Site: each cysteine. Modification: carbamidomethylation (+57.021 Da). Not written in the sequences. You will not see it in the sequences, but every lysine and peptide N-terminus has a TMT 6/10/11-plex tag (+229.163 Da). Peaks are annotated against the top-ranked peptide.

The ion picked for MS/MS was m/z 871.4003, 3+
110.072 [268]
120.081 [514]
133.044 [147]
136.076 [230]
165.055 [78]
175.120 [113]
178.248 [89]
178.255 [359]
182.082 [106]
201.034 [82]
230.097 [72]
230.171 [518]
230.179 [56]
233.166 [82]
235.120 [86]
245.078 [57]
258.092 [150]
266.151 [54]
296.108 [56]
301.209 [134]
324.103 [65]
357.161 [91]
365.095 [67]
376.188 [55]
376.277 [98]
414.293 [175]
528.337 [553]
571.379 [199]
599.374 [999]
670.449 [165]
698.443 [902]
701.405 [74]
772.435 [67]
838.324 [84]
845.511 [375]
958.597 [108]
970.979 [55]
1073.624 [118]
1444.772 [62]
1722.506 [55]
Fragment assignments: 110.072 [imm. H] | 120.081 [imm. F] | 133.044 [imm. C(cam)] | 136.076 [imm. Y] | 182.082 [y1] | 230.097 [int(PC-CO)] | 230.171 [tag ion] | 235.120 [int(HP)] | 245.078 [int(DE)] | 258.092 [int(PC)] | 301.209 [b1] | 324.103 [y2-H2O] | 357.161 [int(PCV)] | 365.095 [int(M(+15.99)GC)] | 376.188 [int(FLD)] | 414.293 [b2] | 528.337 [b3] | 571.379 [a4] | 599.374 [b4] | 670.449 [a5] | 698.443 [b5] | 838.324 [y7-CH4SO] | 845.511 [b6] | 958.597 [b7] | 1073.624 [b8] | 1444.772 [b12]
Peptide: ALNAVFLDENGAEHPCVM(+15.99)GCY (confidence 70%); or ALNAVFLDENGAEH(+15.99)PCVMGCY (confidence 15%); or ALNAVFLDENGAEHP(+15.99)CVMGCY (confidence 15%)
Source protein: Proline--tRNA ligase (proS, B8FR28)
Location: 423-443

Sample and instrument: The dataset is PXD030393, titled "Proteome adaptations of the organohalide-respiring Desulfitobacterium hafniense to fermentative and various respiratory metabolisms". The specimen is from Desulfitobacterium hafniense DCB-2. Sample conditions: strain: DCB-2; material: cells; extract: OFF-Gel peptide fraction; fraction: 01. Peptides were produced with trypsin as the protease. Spectra were recorded on Orbitrap Fusion Lumos using HCD fragmentation.